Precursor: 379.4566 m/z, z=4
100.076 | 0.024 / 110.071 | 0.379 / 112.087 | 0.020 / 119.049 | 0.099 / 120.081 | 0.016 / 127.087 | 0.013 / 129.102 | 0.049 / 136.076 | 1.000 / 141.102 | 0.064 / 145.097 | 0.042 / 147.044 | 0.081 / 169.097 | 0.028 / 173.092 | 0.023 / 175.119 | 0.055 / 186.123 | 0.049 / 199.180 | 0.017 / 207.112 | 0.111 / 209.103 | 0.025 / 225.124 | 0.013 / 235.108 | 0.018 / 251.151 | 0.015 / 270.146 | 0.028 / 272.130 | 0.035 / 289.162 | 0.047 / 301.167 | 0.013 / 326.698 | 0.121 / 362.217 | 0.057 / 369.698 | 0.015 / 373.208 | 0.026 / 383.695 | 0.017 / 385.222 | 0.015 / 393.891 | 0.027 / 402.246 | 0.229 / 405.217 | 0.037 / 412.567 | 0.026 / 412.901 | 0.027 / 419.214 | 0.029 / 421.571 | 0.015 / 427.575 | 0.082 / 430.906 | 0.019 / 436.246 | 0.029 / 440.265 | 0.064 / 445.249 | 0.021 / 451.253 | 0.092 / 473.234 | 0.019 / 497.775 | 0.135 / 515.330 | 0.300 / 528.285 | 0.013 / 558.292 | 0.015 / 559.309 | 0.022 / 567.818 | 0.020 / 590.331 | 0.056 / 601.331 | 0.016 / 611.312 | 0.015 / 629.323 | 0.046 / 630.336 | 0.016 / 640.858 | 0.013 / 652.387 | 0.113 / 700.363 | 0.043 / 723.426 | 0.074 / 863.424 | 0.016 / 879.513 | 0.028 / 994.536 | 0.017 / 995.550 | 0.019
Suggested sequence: YATK[+57.0215]DGVAHLLNR
Reliability: 0.90
Modified residues: carbamidomethylation on K4
Theoretical neutral mass: 1513.8001 Da
Mass error: -1.9 ppm
Intensity explained: 76%
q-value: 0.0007
Species: Saccharomyces cerevisiae
Neutral mass: 1513.797 Da
Identified fragments: 175.119: y1 +R, 289.162: y2 +N, 402.246: y3 +L, 515.330: y4 +L, 652.387: y5 +H, 326.698: y5²⁺, 723.426: y6 +A, 362.217: y6²⁺, 879.513: y8 +GV, 440.265: y8²⁺, 994.536: y9 +D, 497.775: y9²⁺, 590.331: y10²⁺ +K[+57.0215], 393.891: y10³⁺, 640.858: y11²⁺ +T, 427.575: y11³⁺, 451.253: y12³⁺ +A, 235.108: b2 +YA, 863.424: b8, 385.222: y3-NH3, 207.112: a2, 145.097: int(AT-CO), 173.092: int(AT), 209.103: int(AH), 251.151: int(HL), 473.234: int(ATK[+57.0215]D), 110.071: H immonium, 112.087: R-NH3 immonium, 136.076: Y immonium

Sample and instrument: Sample origin: Saccharomyces cerevisiae. Sample details: material: mitochondria. Protease used: trypsin. Acquired on Orbitrap Exploris 480.